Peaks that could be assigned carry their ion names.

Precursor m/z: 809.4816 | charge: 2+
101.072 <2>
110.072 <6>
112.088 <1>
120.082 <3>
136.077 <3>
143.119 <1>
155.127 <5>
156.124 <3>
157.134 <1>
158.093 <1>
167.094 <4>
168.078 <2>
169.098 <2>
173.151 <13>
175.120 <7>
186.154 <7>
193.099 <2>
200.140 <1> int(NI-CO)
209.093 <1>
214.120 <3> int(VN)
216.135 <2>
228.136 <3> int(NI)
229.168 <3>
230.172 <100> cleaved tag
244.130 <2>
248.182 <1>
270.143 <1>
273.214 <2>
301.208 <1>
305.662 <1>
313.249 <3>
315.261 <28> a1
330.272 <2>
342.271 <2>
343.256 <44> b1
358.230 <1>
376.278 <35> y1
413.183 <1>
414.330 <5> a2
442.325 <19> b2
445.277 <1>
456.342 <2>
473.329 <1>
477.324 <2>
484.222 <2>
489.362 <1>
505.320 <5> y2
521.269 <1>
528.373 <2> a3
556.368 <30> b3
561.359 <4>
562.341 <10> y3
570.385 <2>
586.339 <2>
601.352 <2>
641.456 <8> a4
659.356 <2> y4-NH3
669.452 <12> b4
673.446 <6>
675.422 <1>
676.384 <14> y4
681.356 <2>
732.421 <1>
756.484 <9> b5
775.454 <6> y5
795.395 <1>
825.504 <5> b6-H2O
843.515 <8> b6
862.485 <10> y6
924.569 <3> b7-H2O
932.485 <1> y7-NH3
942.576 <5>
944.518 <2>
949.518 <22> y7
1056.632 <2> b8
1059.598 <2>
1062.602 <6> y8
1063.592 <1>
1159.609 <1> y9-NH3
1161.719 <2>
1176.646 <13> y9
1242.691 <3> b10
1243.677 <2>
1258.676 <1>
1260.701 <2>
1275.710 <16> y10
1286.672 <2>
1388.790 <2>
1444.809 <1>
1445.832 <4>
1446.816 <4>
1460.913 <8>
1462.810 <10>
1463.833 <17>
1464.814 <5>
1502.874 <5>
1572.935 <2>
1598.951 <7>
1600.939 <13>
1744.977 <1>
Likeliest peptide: (tmt)-IVNISSVNGQ(deam)K(tmt) (0.99)
Monoisotopic mass: 1616.9503 Da
Bond coverage: 10 of 10
Taxon: Cupriavidus necator
Stretches of unproven order: none

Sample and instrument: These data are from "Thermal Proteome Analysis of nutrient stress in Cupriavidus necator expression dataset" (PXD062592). The sample is from Cupriavidus necator H16. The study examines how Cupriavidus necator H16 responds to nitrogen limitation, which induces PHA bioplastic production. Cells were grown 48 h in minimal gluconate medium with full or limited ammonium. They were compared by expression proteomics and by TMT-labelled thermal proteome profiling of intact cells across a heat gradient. Conditions of this sample: strain: H16; material: cells. The protease used was trypsin. Source instrument: Q Exactive. Fragments with a clear isotope pattern were recalculated as singly charged ions.